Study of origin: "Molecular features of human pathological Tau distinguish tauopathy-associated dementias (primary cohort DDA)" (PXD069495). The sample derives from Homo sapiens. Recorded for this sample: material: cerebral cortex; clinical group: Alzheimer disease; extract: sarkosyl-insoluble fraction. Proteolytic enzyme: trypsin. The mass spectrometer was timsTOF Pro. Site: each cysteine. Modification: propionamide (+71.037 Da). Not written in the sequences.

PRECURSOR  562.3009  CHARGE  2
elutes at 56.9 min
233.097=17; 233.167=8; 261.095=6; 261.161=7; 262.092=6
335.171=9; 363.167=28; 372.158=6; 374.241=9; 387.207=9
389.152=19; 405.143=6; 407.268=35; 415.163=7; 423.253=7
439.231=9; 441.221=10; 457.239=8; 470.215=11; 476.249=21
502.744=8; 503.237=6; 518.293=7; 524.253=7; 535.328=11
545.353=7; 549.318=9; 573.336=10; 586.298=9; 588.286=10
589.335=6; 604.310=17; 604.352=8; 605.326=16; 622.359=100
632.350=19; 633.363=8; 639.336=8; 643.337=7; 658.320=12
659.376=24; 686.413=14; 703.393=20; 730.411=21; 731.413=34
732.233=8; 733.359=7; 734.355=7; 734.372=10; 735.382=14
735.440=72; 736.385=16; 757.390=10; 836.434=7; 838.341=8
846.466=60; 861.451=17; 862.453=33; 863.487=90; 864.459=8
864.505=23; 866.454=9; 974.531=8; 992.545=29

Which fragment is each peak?
622.359 (y5), 735.440 (y6), 846.466 (y7-NH3), 407.268 (y3), 992.545 (y8), 363.167 (int. SQF), 389.152 (b3), 233.097 (a2), 605.326 (y5-NH3), 535.328 (y4), 974.531 (y8-H2O), 604.352 (y5-H2O), 233.167 (int. FL-CO), 261.161 (int. FL), 423.253 (y7-H2O++), 518.293 (y4-NH3), 261.095 (b2)

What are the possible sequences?
1. MEQISQFLK (0.99)

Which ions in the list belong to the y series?
y3, y4, y5, y6 and y8.

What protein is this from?
Transgelin-3 (TAGLN3, Q9UI15), residues 90 to 98.

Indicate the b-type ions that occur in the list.
b2 and b3.